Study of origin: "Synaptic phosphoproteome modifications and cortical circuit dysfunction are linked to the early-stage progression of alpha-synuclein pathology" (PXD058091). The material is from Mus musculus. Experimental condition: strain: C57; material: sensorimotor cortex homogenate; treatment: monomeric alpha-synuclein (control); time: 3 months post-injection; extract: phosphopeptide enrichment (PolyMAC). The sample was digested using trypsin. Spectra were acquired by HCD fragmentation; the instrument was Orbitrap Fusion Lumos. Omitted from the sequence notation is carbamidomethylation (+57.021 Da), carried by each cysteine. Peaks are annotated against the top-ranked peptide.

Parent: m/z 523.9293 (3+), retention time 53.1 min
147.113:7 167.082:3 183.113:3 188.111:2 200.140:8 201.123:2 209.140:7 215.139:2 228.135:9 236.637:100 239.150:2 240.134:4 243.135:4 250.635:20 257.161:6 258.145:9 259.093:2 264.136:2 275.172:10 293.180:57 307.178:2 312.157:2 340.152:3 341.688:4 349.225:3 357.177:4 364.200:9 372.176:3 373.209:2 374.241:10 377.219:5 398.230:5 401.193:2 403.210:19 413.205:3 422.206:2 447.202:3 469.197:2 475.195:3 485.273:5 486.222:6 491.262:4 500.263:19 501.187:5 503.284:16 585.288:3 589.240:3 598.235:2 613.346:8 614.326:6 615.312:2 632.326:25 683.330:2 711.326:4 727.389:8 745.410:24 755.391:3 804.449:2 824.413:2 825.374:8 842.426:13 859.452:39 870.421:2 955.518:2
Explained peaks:
y7+: 859.452
y5+: 632.326
y6+: 745.410
b5-H3PO4++: 250.635
b5-H3PO4+: 500.263
b4-H3PO4+: 403.210
y4+: 503.284
y7-NH3+: 842.426
y2+: 275.172
y3+: 374.241
y2-NH3+: 258.145
b7-H3PO4++: 364.200
int(LN): 228.135
b6-H3PO4+: 613.346
b7-H3PO4+: 727.389
int(LN-CO): 200.140
b7+: 825.374
a2+: 209.140
y1+: 147.113
y2-H2O+: 257.161
int(NLEE): 486.222
b4+: 501.187
y4-H2O+: 485.273
b6+: 711.326
int(LE): 243.135
int(NLE): 357.177
int(PS[Phospho]PLN): 589.240
int(PS[Phospho]PL): 475.195
int(LEE): 372.176
b6-H3PO4++: 307.178
y6++: 373.209
int(LE-CO): 215.139
a6+: 683.330
y8-NH3+: 955.518
b5+: 598.235
int(EE): 259.093
Peptide matches:
- HVPS[Phospho]PLNLEEVQK (near certain)
Modified residues: phosphorylation on S4
Chemical formula: C66H109N18O24P
Precursor mass error: +3.9 ppm
Cleavages seen: 9 of 12
Species: Mus musculus
Order taken from the database: H1-S4